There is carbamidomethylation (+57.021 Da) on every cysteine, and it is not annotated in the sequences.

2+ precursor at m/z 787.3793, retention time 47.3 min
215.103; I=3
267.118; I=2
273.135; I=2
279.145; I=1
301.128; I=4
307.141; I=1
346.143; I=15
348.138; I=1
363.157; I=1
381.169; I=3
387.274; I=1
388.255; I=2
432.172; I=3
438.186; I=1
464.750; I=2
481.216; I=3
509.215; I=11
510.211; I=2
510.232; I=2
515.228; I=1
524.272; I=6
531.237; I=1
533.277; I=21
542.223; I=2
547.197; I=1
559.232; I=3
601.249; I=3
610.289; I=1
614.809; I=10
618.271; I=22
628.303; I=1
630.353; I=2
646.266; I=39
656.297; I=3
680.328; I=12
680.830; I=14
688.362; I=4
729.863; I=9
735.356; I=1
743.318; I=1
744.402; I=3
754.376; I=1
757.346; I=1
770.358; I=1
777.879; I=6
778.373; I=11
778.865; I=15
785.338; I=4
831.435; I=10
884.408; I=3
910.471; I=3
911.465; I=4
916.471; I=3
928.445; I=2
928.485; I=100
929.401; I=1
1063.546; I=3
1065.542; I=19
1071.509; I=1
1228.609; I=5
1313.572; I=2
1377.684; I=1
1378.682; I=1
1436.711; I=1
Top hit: DVMYHPSNNELVR
Reliability: secure, 99%
Modifications: none
Formula: C67H104N20O22S
Monoisotopic mass: 1572.7355 Da
Precursor error: +5.4 ppm
Bonds covered: 9 of 12
Neutral mass: 1572.744 Da
Peak assignments: 215.103 = b2; 273.135 = internal-YH-CO; 301.128 = internal-YH; 346.143 = b3; 363.157 = b6-H2O++; 387.274 = y3; 432.172 = internal-MYH; 464.750 = y8++; 524.272 = y9-H2O++; 531.237 = internal-VMYH; 533.277 = y9++; 542.223 = internal-PSNNE; 614.809 = y10++; 618.271 = a5; 630.353 = y5; 646.266 = b5; 680.328 = y11++; 680.830 = y11++ isotope; 729.863 = y12++; 743.318 = b6; 744.402 = y6; 778.373 = precursor-H2O++; 778.865 = precursor-NH3++; 831.435 = y7; 910.471 = y8-H2O; 911.465 = y8-NH3; 928.485 = y8; 1065.542 = y9; 1228.609 = y10

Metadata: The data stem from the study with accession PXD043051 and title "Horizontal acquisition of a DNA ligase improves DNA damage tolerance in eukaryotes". Sample from Adineta vaga. The sample: material: whole animal soluble protein extract. The peptides come from proteins digested with trypsin. The instrument in this experiment was timsTOF Pro.